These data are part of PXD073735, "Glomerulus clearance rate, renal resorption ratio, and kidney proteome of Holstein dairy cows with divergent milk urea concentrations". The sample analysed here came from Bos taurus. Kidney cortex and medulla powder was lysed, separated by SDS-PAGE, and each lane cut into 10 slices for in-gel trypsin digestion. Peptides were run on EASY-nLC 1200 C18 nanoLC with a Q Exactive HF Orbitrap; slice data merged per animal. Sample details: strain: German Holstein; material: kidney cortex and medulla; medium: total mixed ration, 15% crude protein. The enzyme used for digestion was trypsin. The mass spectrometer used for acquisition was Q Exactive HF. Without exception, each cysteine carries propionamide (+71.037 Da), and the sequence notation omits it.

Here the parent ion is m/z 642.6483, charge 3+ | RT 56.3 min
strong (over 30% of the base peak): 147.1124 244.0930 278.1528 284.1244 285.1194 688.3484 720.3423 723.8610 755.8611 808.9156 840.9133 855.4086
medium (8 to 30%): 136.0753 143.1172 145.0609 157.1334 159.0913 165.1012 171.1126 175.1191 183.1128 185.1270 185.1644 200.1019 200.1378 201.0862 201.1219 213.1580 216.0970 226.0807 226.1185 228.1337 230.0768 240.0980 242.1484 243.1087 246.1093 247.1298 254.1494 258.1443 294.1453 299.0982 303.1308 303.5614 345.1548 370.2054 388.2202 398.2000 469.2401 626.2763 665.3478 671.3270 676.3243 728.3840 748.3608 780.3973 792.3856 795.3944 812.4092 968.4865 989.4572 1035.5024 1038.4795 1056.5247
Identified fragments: {"147.1124": "y1+", "278.1528": "y2+", "748.3608": "y6+", "1035.5024": "y8+", "720.3423": "y12++", "755.8611": "y13++", "812.4092": "y14++", "840.9133": "y15++", "145.0609": "b2+", "246.1093": "b3+", "303.1308": "b4+", "676.3243": "y11-NH3++", "688.3484": "y12-CH4SO++", "723.8610": "y13-CH4SO++", "808.9156": "y15-CH4SO++", "285.1194": "b4-H2O+", "398.2000": "b5-H2O+", "469.2401": "b6-H2O+", "216.0970": "internal GTG", "242.1484": "internal GIA"}
Candidate: SGTGIAAM(+15.99)SVMRPEMIMK
ID confidence: 0.80
Could also be: SGTGIAAMSVM(+15.99)RPEMIMK (0.15)
The peaks do not settle the modification site.
Protein: V-type proton ATPase 16 kDa proteolipid subunit c (ATP6V0C, P23956)
Protein positions: 37-54
Protein's organism: Bos taurus